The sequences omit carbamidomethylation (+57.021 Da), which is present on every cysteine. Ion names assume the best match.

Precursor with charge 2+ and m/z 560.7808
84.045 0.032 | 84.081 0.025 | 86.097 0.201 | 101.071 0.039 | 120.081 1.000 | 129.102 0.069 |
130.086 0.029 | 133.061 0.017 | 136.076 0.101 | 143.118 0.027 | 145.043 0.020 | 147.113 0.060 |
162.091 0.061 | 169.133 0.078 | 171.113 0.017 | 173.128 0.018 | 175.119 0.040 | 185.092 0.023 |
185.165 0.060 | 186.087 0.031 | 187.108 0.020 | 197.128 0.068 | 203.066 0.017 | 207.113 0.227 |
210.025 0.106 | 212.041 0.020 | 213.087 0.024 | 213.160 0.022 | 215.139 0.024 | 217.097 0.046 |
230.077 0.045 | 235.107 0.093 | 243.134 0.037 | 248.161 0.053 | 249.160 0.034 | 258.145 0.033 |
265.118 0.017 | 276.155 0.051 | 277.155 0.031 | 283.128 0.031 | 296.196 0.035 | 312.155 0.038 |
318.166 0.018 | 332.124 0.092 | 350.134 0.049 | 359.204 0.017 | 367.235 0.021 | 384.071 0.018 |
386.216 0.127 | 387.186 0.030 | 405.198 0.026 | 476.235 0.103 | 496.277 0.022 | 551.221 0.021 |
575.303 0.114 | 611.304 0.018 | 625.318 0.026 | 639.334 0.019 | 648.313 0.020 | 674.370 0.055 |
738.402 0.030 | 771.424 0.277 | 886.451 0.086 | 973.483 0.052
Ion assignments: 84.045 (imm E-H2O) | 84.081 (imm K-NH3) | 120.081 (imm F) | 129.102 (y1-H2O) | 130.086 (y1-NH3) | 143.118 (internal VA-CO) | 147.113 (y1) | 169.133 (internal PV-CO) | 171.113 (internal VA) | 185.092 (internal DP-CO) | 197.128 (internal PV) | 203.066 (internal SD) | 207.113 (a2) | 213.087 (internal DP) | 217.097 (b2-H2O) | 235.107 (b2) | 258.145 (y2-H2O) | 276.155 (y2) | 296.196 (internal PVV) | 312.155 (internal DPV) | 332.124 (b3-H2O) | 350.134 (b3) | 367.235 (internal PVVA) | 386.216 (y7++) | 387.186 (y3-H2O) | 405.198 (y3) | 476.235 (y4) | 496.277 (internal PVVAE) | 575.303 (y5) | 625.318 (internal PVVAEE) | 674.370 (y6) | 771.424 (y7) | 886.451 (y8) | 973.483 (y9)
Likeliest peptide: FSDPVVAEEK
Confidence in the match: very strong, 99%
Monoisotopic mass: 1119.5448 Da | Matched intensity: 72% | Backbone bonds with an ion: 9 of 9 | Measured neutral mass: 1119.547 Da

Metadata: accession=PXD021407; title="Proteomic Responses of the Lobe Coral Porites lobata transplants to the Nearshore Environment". Sample origin: Porites lobata. The sample: material: coral fragment; extract: host S9 post-mitochondrial protein fraction, tryptic digest. Proteins were digested with trypsin. MS2 spectra: HCD, acquired on Q Exactive.